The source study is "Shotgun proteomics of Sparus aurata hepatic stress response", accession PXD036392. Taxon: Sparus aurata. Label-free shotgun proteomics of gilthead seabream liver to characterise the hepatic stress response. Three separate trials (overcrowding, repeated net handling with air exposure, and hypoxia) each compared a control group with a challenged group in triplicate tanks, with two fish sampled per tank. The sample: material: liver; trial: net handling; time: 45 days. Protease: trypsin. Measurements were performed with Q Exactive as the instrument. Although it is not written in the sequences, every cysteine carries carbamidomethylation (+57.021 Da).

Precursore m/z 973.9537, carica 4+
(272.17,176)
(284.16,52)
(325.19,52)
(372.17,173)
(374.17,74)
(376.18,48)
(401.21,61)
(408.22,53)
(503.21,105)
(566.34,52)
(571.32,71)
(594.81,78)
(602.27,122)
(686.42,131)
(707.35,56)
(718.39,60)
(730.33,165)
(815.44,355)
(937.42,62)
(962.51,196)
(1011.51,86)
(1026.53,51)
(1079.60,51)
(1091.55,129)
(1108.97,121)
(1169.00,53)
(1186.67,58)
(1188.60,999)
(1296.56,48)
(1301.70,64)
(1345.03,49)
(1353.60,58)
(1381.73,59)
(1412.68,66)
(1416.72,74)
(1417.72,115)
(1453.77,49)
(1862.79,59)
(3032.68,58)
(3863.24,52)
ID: AHYMVQPLAYHTPDCSCQGFIDLPEFPFGLEPR
Reliability: very high, 99%
Not ruled out: nothing close
Mods: only the fixed ones
Calculated monoisotopic mass: 3891.7848 Da
Precursor error: +0.2 ppm
Explained intensity: 79%
Bond coverage: 17 of 32
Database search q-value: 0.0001
Source protein: Betaine homocysteine methyltransferase 6 (BHMT6, A0A0A6YZ07)
Position in protein: 235-267
Taxon: Sparus aurata
Neutral mass: 3891.786 Da
Fragment matches: y2 = 272.17, internal-VQP = 325.19, b3 = 372.17, internal-PEF = 374.17, internal-FID = 376.18, y3 = 401.21, y7++ = 408.22, b4 = 503.21, y5 = 571.32, y10++ = 594.81, b5 = 602.27, y6 = 718.39, b6 = 730.33, y7 = 815.44, y8 = 962.51, b9 = 1011.51, y9 = 1091.55, b19++ = 1108.97, y10 = 1188.60, b22++ = 1296.56, y11 = 1301.70, b12 = 1412.68, y12 = 1416.72, y12 isotope = 1417.72